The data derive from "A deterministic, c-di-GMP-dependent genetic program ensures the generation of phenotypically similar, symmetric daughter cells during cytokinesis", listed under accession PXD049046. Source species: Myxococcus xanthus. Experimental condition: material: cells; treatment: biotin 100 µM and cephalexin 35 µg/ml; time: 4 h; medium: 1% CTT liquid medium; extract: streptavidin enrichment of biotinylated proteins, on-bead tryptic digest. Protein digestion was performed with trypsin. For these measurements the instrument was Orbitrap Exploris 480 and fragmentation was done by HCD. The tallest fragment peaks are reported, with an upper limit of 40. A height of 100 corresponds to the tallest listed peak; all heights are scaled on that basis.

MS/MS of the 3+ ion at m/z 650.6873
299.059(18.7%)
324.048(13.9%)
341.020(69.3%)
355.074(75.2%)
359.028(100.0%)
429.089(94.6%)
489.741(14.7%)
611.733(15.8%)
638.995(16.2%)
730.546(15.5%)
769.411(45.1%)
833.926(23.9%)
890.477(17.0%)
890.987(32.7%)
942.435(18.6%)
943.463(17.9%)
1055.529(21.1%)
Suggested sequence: AVLEGIALQIHDLAEAMR
Confidence: 0.90
Modified residues: none
Calculated mass: 1949.0404 Da
Error: -0.2 ppm
Explained intensity: 26%
Bonds covered: 5 of 17
Precursor neutral mass: 1949.040 Da
Stretches of unproven order: A1-V2, G5-Q9, H11-R18
Matched peaks:
ion	m/z
y_14++	769.411
y_15++	833.926
y_16++	890.477
y_16++ iso1	890.987
y_8	942.435
y_9	1055.529